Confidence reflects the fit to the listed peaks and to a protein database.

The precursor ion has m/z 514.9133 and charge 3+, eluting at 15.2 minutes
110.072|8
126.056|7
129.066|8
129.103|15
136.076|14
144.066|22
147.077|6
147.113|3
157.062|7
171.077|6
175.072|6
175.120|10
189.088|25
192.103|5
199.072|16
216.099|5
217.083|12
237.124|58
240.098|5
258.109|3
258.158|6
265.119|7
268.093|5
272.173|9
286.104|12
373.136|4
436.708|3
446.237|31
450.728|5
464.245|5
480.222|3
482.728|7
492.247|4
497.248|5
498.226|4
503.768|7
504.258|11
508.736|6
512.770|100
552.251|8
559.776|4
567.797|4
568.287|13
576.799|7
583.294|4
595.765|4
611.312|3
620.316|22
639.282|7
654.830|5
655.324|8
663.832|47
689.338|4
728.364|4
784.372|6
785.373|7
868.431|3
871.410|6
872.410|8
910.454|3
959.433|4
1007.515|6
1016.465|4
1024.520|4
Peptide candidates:
1. DTSSQPSSTSHRPR (0.99)
PTMs: none | Monoisotopic mass: 1541.7182 Da | Mass error: -0.1 ppm | Cleavages seen: 7 of 13 | Protein match: WD repeat and FYVE domain-containing protein 3 (Wdfy3, Q6VNB8) | Species: Mus musculus | Residues whose order the peaks leave open: D1-T2, S7-R12
Peak assignments:
175.120 → y1
272.173 → y2
464.245 → y8++
512.770 → y9++
576.799 → y10++
620.316 → y11++
663.832 → y12++
217.083 → b2
910.454 → y8-NH3
1007.515 → y9-NH3
503.768 → y9-H2O++
504.258 → y9-NH3++
567.797 → y10-H2O++
568.287 → y10-NH3++
611.312 → y11-H2O++
654.830 → y12-H2O++
655.324 → y12-NH3++
199.072 → b2-H2O
286.104 → b3-H2O
373.136 → b4-H2O
189.088 → a2
147.077 → int SS-CO
157.062 → int SS-H2O
175.072 → int SS
216.099 → int SQ
110.072 → imm. H
Probably co-isolated: TYSSSGSSGGSHPSSR [z=3] - b2 265.119, y4 446.237, y5 583.294, y8 784.372, y9 871.410

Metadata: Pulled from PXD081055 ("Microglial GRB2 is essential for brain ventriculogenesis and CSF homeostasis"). The sample was taken from Mus musculus. Recorded for this sample: material: whole brain; genotype: wild type (Grb2 fl/fl control). Proteins were cut into peptides with trypsin. Instrument: Q Exactive Plus, HCD.